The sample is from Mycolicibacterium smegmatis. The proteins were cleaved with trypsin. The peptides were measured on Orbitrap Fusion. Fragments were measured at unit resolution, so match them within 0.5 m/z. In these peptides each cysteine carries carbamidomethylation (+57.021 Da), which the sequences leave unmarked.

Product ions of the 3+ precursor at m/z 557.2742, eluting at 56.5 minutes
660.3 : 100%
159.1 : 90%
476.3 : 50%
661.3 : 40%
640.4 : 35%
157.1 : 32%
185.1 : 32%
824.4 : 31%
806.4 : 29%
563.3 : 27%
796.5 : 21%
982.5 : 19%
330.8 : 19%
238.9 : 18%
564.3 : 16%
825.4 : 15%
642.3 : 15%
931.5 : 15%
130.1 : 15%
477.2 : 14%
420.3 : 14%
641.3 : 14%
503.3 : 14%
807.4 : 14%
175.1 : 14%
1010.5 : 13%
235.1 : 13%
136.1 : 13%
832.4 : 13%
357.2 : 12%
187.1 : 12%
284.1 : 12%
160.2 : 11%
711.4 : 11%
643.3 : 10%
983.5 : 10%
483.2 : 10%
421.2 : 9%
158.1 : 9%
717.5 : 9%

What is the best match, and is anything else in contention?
{"AERPGEPSWPSPFGR": "99%"}

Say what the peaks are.
157.1: y1-18
159.1: Imm-W
175.1: y1
238.9: y4^2
330.8: y6^2
357.2: b3
476.3: y4
477.2: y4 isotope
563.3: y5
640.4: b6
641.3: b6 isotope
642.3: y6-18
660.3: y6
661.3: y6 isotope
806.4: b8-18
807.4: b8-18 isotope
824.4: b8
825.4: b8 isotope
1010.5: b9

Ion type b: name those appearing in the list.
b3, b6, b8 and b9.

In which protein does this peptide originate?
L-cysteine:1D-myo-inositol 2-amino-2-deoxy-alpha-D-glucopyranoside ligase (mshC, A0QZY0), residues 208 to 222.